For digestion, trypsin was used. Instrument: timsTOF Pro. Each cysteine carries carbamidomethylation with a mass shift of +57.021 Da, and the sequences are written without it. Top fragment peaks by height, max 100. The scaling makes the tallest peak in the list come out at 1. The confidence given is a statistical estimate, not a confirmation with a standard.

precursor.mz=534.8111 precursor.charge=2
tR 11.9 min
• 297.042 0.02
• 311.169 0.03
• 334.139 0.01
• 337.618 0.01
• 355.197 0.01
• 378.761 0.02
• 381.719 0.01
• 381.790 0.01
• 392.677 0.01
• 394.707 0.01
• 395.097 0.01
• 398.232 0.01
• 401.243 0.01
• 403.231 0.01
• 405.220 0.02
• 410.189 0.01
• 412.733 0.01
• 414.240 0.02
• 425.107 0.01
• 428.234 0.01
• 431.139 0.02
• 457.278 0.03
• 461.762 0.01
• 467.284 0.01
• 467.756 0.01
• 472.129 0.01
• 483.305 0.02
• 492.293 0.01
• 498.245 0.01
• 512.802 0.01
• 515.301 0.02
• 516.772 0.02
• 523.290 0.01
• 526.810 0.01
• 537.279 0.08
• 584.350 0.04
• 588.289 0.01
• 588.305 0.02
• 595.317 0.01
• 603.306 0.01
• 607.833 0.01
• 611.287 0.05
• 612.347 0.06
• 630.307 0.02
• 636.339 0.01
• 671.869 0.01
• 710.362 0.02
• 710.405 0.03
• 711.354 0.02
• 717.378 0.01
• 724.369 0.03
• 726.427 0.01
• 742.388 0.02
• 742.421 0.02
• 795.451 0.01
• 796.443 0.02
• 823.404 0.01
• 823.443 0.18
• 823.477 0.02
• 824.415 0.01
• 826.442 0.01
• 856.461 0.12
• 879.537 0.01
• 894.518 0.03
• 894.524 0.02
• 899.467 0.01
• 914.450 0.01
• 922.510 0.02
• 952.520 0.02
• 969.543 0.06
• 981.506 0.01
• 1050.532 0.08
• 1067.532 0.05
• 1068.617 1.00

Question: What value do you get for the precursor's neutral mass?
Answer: Take the m/z, subtract 1.00728, multiply what remains by 2, and you get 1067.608 Da.

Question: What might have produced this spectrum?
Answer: VLNREPNVK (very strong, 99%)

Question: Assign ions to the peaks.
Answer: y4 at 457.278, b8 2+ at 461.762, b4 at 483.305, a5 at 584.350, b5-NH3 at 595.317, b5 at 612.347, y6 at 742.421, a7 at 795.451, b7 at 823.443, y7 at 856.461, a8 at 894.518, b8 at 922.510, y8-NH3 at 952.520, y8 at 969.543, precursor at 1068.617

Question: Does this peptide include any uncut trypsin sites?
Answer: 1 skipped, after R4.

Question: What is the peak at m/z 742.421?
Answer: That peak, m/z 742.421, is y6: the last 6 residues (REPNVK), charge 1+.

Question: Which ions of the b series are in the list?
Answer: b4, b5, b7 and b8.

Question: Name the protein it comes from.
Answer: LacI-family transcriptional regulator (CCNA_02132, A0A0H3C9V7), residues 24 to 32.